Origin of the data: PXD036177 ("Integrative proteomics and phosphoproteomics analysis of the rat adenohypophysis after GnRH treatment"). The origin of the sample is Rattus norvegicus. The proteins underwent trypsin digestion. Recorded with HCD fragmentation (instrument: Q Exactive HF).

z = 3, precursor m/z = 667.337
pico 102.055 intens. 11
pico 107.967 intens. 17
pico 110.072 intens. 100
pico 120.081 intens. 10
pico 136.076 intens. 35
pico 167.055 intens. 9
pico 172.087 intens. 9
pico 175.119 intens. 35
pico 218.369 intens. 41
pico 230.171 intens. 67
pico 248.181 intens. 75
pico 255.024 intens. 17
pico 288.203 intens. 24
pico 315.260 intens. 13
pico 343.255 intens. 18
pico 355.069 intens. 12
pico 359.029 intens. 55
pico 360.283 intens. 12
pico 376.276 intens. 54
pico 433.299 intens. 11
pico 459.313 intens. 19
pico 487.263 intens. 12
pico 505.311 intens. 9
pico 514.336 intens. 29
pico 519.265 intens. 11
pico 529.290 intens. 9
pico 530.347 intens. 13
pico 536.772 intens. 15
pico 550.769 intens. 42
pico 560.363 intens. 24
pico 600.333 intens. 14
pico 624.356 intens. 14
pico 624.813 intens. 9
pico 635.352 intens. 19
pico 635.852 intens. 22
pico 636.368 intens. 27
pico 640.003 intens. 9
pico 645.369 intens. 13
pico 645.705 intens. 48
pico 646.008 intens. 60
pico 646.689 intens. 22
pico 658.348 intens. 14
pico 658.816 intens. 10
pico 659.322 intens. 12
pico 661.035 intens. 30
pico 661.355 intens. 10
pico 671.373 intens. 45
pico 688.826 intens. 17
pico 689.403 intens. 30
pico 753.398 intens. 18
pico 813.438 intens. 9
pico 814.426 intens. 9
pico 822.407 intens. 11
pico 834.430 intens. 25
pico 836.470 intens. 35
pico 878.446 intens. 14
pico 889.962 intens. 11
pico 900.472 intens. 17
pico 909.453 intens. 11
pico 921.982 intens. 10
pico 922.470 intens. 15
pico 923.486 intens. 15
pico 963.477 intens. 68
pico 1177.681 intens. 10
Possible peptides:
* [TMT6plex]-GNQAAYEHFETM[Oxidation]K[TMT6plex] (99%)
PTMs: a TMT 6/10/11-plex tag on the N-terminus, oxidation on M12 and a TMT 6/10/11-plex tag on K13 | Formula: C82[13C]8H136N20[15N]2O27S | Calculated monoisotopic mass: 1998.9875 Da | Share of listed intensity explained: 48% | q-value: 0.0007 | Protein's organism: Rattus norvegicus | Neutral mass: 1998.989 Da | Termini: one end was not made by the enzyme
Annotated peaks:
376.276,y1
624.356,y3
753.398,y4
900.472,y5
519.265,y6^2+
529.290,b3
600.333,b4
671.373,b5
834.430,b6
963.477,b7
550.769,b8^2+
688.826,b10^2+
459.313,y2-CH4SO
560.363,y3-CH4SO
689.403,y4-CH4SO
836.470,y5-CH4SO
646.008,prec-CH4SO^3+
102.055,imm(E)
110.072,imm(H)
120.081,imm(F)
136.076,imm(Y)
230.171,intact tag